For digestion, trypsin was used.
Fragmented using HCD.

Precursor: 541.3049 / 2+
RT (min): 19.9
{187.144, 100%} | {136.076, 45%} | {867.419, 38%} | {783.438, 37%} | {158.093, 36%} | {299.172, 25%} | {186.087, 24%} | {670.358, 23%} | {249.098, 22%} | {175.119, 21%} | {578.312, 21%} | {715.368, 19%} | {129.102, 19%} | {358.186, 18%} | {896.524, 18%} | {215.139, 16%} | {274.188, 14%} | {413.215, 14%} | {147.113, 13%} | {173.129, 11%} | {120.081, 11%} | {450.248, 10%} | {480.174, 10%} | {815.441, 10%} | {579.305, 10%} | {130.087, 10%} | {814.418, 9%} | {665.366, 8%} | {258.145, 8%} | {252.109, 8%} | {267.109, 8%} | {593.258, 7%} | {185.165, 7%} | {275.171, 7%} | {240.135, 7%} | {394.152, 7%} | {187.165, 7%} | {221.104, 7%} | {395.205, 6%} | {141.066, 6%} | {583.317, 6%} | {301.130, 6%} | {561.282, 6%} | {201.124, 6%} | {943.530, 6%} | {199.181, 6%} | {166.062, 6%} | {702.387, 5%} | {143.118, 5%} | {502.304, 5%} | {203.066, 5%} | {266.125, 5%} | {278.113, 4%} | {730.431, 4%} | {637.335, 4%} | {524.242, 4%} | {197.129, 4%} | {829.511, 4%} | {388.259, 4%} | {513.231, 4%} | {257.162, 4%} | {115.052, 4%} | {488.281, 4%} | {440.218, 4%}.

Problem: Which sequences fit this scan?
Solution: NAIISGIHEK
Posterior probability: 99%

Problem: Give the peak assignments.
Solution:
129.102 y1-H2O
130.087 y1-NH3
147.113 y1
158.093 a2
186.087 b2
258.145 y2-H2O
299.172 b3
395.205 y3-H2O
413.215 y3
583.317 y5
670.358 y6
783.438 y7
896.524 y8